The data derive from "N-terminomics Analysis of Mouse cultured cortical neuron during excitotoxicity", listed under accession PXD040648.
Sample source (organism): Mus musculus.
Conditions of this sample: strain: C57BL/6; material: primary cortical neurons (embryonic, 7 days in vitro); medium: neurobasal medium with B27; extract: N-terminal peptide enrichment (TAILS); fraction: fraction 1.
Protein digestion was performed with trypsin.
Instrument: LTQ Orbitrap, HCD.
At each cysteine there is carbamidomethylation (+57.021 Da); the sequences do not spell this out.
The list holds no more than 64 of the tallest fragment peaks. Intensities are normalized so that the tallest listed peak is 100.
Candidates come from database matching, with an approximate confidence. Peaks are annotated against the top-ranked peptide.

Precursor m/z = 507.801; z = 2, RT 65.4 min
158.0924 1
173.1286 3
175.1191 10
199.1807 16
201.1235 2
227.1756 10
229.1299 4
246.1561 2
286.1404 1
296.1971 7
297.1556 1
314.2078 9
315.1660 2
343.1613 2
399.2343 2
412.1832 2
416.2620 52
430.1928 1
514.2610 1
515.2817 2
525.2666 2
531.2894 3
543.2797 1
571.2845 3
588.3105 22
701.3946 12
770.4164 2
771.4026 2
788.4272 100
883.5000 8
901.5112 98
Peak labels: 416.2620 (y3), 531.2894 (y4), 588.3105 (y5), 701.3946 (y6), 788.4272 (y7), 901.5112 (y8), 227.1756 (b2), 314.2078 (b3), 883.5000 (b8), 399.2343 (y3-17), 514.2610 (y4-17), 571.2845 (y5-17), 770.4164 (y7-18), 771.4026 (y7-17), 296.1971 (b3-18), 199.1807 (a2), 173.1286 (internal-LS-28), 201.1235 (internal-LS), 286.1404 (internal-LGD)
Assignment: LLSLGDRQL
Confidence in the match: 99%
Intensity explained: 92%
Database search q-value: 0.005
From protein: Phosphatidylinositol 3,4,5-trisphosphate 5-phosphatase 2 (Inppl1, Q6P549)
Residues: 583-591
Neutral mass: 1013.587 Da